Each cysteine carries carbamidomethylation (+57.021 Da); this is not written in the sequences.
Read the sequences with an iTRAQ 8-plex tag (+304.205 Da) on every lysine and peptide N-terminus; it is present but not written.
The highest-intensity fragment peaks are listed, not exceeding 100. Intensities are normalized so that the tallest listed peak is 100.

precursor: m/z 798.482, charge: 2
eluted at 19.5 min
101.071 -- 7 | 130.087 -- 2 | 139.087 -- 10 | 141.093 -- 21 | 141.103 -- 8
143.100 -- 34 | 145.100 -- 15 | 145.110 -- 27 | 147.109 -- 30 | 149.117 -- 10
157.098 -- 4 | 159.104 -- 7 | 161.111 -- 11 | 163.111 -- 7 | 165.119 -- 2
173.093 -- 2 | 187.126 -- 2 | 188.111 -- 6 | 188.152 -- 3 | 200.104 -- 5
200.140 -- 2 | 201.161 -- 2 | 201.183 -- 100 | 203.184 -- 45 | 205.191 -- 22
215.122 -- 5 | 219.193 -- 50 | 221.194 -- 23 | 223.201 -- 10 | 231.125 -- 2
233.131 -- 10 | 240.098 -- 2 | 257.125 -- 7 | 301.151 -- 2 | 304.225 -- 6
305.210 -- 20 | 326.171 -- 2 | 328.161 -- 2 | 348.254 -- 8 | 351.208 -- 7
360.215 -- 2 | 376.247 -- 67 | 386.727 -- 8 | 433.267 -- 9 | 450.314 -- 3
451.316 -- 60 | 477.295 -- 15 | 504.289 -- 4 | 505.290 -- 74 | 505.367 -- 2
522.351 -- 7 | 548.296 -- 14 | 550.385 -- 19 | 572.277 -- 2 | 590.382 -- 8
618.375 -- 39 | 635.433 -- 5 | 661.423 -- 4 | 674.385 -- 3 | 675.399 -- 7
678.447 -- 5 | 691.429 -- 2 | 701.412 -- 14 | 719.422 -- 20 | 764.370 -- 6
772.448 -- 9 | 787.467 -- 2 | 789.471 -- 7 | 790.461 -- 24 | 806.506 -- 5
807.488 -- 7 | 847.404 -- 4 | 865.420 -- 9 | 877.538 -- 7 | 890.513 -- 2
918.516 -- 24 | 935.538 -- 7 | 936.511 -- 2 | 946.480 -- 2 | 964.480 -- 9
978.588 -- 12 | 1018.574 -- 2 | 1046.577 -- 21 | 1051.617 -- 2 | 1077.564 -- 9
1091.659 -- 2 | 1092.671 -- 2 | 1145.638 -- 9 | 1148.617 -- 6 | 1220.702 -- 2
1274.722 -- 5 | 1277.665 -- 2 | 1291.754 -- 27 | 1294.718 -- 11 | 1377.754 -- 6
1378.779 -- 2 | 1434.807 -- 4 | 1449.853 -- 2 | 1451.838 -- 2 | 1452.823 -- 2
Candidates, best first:
#1 AEITAQQVK	99%
Mods: only the fixed ones
Molecular formula: C56[13C]14H122N18[15N]2O21
Explained intensity: 41%
Bond coverage: 8 of 8
Protein match: Elongation factor Ts (tsf, B0JTL3)
Precursor neutral mass: 1594.949 Da
Matched peaks: 505.290 (b2), 376.247 (b1), 451.316 (y1), 618.375 (b3), 790.461 (b5), 918.516 (b6), 1046.577 (b7), 305.210 (intact tag), 719.422 (b4), 550.385 (y2), 477.295 (a2), 701.412 (b4-H2O), 978.588 (y6), 1145.638 (b8), 772.448 (b5-H2O), 590.382 (a3), 348.254 (a1), 101.071 (immonium Q), 877.538 (y5), 789.471 (parent-H2O(2+)), 806.506 (y4), 678.447 (y3), 661.423 (y3-NH3), 1220.702 (y8), 1092.671 (y7 isotope), 1091.659 (y7), 301.151 (internal TAQ), 691.429 (a4), 328.161 (internal AQQ), 1018.574 (a7)

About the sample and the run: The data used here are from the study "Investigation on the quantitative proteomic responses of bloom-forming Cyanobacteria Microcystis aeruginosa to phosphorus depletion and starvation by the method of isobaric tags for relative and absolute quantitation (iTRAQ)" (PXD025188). organism=Microcystis aeruginosa. Sample details: strain: FACHB-905; material: cells; medium: BG-11 with varied phosphorus; time: 7 days; mixed conditions: phosphorus 5.4 mg/L (2 replicates), 0.054 mg/L (3 replicates), 0 mg/L (3 replicates); fraction: SCX fraction 7. Peptides were generated by digestion with trypsin. The fragmentation method was HCD, and the measurements were made on Q Exactive HF.